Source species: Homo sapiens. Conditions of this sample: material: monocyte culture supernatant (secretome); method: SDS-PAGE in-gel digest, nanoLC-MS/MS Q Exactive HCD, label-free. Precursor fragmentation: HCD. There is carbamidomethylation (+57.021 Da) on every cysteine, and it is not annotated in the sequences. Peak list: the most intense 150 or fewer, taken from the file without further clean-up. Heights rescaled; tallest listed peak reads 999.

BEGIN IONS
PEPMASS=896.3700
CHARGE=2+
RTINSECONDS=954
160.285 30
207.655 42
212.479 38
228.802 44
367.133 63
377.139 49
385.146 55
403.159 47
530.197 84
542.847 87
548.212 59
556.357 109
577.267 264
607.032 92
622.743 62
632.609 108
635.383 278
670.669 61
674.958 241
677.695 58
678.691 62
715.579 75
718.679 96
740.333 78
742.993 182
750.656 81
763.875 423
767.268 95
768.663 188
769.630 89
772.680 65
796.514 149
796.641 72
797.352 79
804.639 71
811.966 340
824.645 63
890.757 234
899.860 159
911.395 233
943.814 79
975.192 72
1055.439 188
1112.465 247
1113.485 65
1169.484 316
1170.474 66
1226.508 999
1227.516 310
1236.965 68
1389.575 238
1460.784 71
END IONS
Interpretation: GGSGGSYGGGGSGGGYGGGSGSR
Probability: 90%
Elemental formula: C69H102N26O31; Intensity explained: 42%; Order taken from the database: G1-S6, G11-S12, G17-R23
Matched peaks:
| m/z | ion |
|---|---|
| 577.267 | y7 |
| 740.333 | y8 |
| 797.352 | y9 |
| 911.395 | y11 |
| 1055.439 | y13 |
| 1112.465 | y14 |
| 1169.484 | y15 |
| 1226.508 | y16 |
| 1389.575 | y17 |
| 403.159 | b6 |
| 385.146 | b6-H2O |
| 548.212 | b7-H2O |
| 1227.516 | y16 isotope |